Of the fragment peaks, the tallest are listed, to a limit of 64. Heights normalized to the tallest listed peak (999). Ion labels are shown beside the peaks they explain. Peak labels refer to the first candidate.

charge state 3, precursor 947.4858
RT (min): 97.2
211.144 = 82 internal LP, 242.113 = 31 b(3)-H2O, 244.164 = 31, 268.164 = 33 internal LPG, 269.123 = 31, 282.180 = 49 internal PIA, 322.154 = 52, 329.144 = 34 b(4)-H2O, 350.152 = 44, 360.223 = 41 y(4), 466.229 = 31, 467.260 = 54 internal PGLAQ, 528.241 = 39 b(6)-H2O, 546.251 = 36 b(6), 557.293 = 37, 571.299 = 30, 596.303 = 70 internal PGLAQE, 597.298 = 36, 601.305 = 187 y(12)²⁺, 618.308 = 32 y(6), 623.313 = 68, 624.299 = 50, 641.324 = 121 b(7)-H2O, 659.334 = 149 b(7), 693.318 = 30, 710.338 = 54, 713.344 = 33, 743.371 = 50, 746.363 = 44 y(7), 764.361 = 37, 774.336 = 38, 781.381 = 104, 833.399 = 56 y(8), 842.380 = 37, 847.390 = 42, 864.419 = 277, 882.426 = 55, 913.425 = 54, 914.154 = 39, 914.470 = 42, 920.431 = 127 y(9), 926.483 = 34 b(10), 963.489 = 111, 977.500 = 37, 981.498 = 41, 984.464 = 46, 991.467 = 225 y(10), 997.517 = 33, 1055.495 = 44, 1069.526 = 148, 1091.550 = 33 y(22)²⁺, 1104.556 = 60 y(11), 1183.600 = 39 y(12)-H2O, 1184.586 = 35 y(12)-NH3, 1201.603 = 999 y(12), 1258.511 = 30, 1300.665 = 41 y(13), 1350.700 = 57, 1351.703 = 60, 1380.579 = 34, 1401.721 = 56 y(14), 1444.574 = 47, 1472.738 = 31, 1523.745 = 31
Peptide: GTTSAQLPGLAQENATVPIASSQEEAAAK
Reliability: probable
Modifications: none | Precursor error: +5.5 ppm | Matched intensity: 57% | From protein: Protein phosphatase 1 regulatory subunit 21 (Ppp1r21, Q3TDD9) | Protein positions: 606-634 | Observed mass: 2839.436 Da | Order taken from the database: G1-Q6, P8-L10, A11-A15, A26-K29

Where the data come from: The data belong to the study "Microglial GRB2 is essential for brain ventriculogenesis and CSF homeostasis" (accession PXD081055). The sample was taken from Mus musculus. Conditions of this sample: material: whole brain; genotype: microglia-specific Grb2 knockout (Cx3cr1-Cre Grb2 fl/fl); health: hydrocephalus. The digestion used trypsin. The mass spectrometer used was Q Exactive Plus, with HCD as the fragmentation method.